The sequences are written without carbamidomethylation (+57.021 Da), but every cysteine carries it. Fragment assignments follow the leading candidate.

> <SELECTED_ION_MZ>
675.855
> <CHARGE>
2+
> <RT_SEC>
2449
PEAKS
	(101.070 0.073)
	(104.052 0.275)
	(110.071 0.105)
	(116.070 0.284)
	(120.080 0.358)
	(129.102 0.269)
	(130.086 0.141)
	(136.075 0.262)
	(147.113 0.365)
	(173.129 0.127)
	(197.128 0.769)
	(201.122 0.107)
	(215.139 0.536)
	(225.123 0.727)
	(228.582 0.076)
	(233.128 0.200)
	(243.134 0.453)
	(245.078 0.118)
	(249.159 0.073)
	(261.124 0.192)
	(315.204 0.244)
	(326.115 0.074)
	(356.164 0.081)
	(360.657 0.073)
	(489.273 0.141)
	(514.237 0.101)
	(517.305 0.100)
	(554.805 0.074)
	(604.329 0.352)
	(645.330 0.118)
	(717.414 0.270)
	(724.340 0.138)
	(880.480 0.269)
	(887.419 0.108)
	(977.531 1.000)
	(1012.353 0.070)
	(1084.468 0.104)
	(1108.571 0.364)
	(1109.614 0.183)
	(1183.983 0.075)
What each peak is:
147.113 y1 +K
315.204 y3 +PA
517.305 y5 +TT
604.329 y6 +S
717.414 y7 +I
880.480 y8 +Y
977.531 y9 +P
489.273 y9^2+
1108.571 y10 +M
243.134 b2 +(ac)-TV
129.102 y1-H2O
130.086 y1-NH3
201.122 y2-NH3
225.123 b2-H2O
356.164 b3-H2O
116.070 a1
215.139 a2
233.128 int(PY-CO)
261.124 int(PY)
104.052 M immonium
136.075 Y immonium
Top hit: (ac)-TVMPYISTTPAK, probability 0.99
Elemental formula: C61H99N13O19S
Monoisotopic mass: 1349.6901 Da
Matched intensity: 70%
Protein: Integrin beta-1 (ITGB1, P05556)
Location: 191-202

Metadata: Material from Homo sapiens was analysed. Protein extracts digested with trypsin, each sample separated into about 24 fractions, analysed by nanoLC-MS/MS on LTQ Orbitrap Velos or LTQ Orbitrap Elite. Proteins were proteolysed with trypsin. Fragmented using HCD.